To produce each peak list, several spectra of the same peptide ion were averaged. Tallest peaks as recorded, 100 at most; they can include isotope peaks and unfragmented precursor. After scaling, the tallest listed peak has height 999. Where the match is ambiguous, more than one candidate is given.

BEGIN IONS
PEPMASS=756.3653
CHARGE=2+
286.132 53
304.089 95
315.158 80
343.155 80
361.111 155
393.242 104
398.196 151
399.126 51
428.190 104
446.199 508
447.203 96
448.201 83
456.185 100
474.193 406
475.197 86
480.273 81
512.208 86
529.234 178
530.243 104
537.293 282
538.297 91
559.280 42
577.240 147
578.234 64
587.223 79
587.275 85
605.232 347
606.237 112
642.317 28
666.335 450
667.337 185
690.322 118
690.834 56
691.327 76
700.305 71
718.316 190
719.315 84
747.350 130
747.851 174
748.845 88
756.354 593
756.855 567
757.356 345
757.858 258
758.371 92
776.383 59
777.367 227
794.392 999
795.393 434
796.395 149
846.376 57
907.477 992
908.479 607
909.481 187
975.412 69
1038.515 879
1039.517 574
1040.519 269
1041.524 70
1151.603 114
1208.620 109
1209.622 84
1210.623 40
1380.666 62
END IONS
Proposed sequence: MGDGLMIQEGSFVK
Conf.: secure, 99%
Modifications: none
Formula: C65H106N16O21S2
Matched intensity: 91%
Source protein: ATP synthase subunit alpha, chloroplastic (atpA, P05022)
Species: Zea mays
Residues whose order the peaks leave open: G2-D3, F12-K14
Ions assigned:
393.24 y3
480.27 y4
537.29 y5
666.34 y6
794.39 y7
907.48 y8
1038.52 y9
1151.60 y10
1208.62 y11
1380.67 y13
690.83 y13^2
304.09 b3
361.11 b4
474.19 b5
605.23 b6
718.32 b7
846.38 b8
975.41 b9
776.38 y7-H2O
777.37 y7-NH3
456.19 b5-H2O
587.22 b6-H2O
700.31 b7-H2O
446.20 a5
577.24 a6
690.32 a7
747.35 p-H2O^2
747.85 p-NH3^2
756.35 p^2
286.13 int DGL
343.16 int GDGL
447.20 a5 iso1
475.20 b5 iso1
538.30 y5 iso1
578.23 a6 iso1
606.24 b6 iso1
667.34 y6 iso1
691.33 y13^2 iso1
719.32 b7 iso1
756.86 p^2 iso1
757.36 p^2 iso2
757.86 p^2 iso3
795.39 y7 iso1
796.40 y7 iso2
908.48 y8 iso1
909.48 y8 iso2
1039.52 y9 iso1
1040.52 y9 iso2
1041.52 y9 iso3
1209.62 y11 iso1
1210.62 y11 iso2

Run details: Sample: Zea mays. Which fragmentation method? CID.